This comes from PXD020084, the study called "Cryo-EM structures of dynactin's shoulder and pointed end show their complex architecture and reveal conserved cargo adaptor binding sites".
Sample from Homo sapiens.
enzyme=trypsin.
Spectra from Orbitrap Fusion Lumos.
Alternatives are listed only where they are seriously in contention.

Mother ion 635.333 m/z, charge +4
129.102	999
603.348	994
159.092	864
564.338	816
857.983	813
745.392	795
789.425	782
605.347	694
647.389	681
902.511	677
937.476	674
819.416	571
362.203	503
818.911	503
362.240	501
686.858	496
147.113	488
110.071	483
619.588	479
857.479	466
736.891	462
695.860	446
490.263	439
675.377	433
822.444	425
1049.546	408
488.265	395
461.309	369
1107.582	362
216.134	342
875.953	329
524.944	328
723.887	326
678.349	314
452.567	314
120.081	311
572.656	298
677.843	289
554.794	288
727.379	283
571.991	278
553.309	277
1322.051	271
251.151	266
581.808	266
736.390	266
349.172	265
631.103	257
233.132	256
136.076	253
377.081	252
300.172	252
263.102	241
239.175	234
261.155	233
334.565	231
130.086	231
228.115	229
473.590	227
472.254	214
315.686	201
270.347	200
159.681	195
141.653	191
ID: SSGRTAHYKLTSTVM[+15.9949]LWLQTNK
Confidence: fairly high, 90%
Mods: oxidation on M15; Elemental formula: C111H180N32O34S; Intensity explained: 43%; Protein match: F-actin-capping protein subunit beta (CAPZB, P47756); Position in protein: 160-181; Residues whose order the peaks leave open: S1-H7, Y8-T13
Explained peaks: {"immonium H": 110.071, "y1-H2O": 129.102, "y1-NH3": 130.086, "immonium Y": 136.076, "y1": 147.113, "immonium W": 159.092, "y2": 261.155, "b7²⁺": 349.172, "y3": 362.203, "y4-H2O": 472.254, "y4": 490.263, "y5": 603.348, "b13-H2O²⁺": 686.858, "b13²⁺": 695.860, "b14-H2O²⁺": 736.390, "b14-H2O²⁺ iso1": 736.891, "b14²⁺": 745.392, "y6": 789.425, "b15²⁺": 818.911, "b15²⁺ iso1": 819.416, "y7": 902.511, "y8": 1049.546}